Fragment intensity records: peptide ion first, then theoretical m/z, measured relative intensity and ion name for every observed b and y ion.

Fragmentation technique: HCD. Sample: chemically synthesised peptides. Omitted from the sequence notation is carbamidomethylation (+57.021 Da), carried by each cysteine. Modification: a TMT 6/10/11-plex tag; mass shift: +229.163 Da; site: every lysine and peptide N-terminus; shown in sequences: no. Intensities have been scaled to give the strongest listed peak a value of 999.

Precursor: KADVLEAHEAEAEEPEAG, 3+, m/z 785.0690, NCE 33
147.076/130 y2
276.119/90 y3
294.218/20 b1++
373.172/999 y4
387.250/300 b3++
436.784/50 b4++
493.326/70 b5++
502.214/30 y5
557.847/280 b6++
587.428/40 b1
593.366/480 b7++
658.465/10 b2
661.895/330 b8++
726.417/549 b9++
761.935/340 b10++
773.492/100 b3
826.456/460 b11++
861.975/260 b12++
872.561/30 b4
926.496/300 b13++
985.645/30 b5
991.018/350 b14++
1104.065/10 b16++
1114.687/100 b6
1185.724/110 b7
1322.783/10 b8

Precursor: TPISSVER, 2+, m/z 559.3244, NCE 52
175.119/999 y1
304.162/100 y2
331.218/619 b1
403.230/50 y3
428.271/20 b2
490.262/60 y4
541.355/140 b3
577.294/110 y5
628.387/150 b4
690.378/40 y6
715.419/70 b5
787.431/120 y7

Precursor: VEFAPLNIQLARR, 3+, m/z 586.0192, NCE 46
175.119/490 y1
258.174/20 y4++
322.204/20 y5++
329.239/180 b1
331.220/10 y2
378.746/30 y6++
402.257/40 y3
435.767/20 y7++
458.281/709 b2
515.341/40 y4
540.835/70 y9++
576.354/40 y10++
605.350/819 b3
643.400/60 y5
649.888/20 y11++
676.387/999 b4
756.484/30 y6
773.440/50 b5
870.527/40 y7
886.524/80 b6
983.611/20 y8
1000.567/70 b7
1080.664/40 y9
1151.701/10 y10

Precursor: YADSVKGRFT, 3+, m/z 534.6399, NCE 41
120.066/60 y1
267.134/70 y2
393.234/250 b1
464.271/190 b2
480.257/80 y4
512.311/480 y7++
561.832/270 b6++
569.825/30 y8++
579.298/999 b3
590.342/170 b7++
605.343/90 y9++
666.330/470 b4
765.398/120 b5
837.514/30 y5
1138.642/40 y8
1209.679/80 y9